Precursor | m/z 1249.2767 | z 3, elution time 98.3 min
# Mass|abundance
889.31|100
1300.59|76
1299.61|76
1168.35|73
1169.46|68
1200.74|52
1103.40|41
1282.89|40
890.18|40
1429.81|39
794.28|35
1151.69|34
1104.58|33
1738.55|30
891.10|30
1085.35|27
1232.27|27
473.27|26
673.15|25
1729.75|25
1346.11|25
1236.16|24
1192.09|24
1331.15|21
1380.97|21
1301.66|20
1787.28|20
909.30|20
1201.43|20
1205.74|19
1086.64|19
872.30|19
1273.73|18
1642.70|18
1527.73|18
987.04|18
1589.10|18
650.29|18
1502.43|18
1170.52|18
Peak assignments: 794.28 = y6, 909.30 = y7, 1103.40 = y9, 1299.61 = y11, 650.29 = y11(2+), 1232.27 = y22(2+), 1331.15 = y24(2+), 1380.97 = y25(2+), 473.27 = b2, 673.15 = b4, 889.31 = b6, 872.30 = b6-NH3, 1168.35 = b9-H2O, 1085.35 = b8 or y9-H2O, 890.18 = b6 iso1, 1104.58 = y9 iso1, 1169.46 = b9-H2O iso1, 1300.59 = y11 iso1
Best match: [+229.1629]-QDTVSEPVTPASLAALQS[+79.9663]DVQPVGHDYVEEVR
Confidence in the match: 45%
Other possibilities: [+229.1629]-QDTVSEPVTPAS[+79.9663]LAALQSDVQPVGHDYVEEVR [25%]; [+229.1629]-QDTVSEPVT[+79.9663]PASLAALQSDVQPVGHDYVEEVR [20%]
Too few site-determining ions to place the modification firmly.
Species: Homo sapiens | Observed mass: 3744.808 Da

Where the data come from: organism=Homo sapiens. Sample details: strain: HEK293T; material: cells; extract: phosphopeptide enrichment (Fe-NTA); fraction: 4. Enzyme: trypsin. Measured on Orbitrap Fusion Lumos (CID). MS2 resolution: low (0.5 m/z tolerance).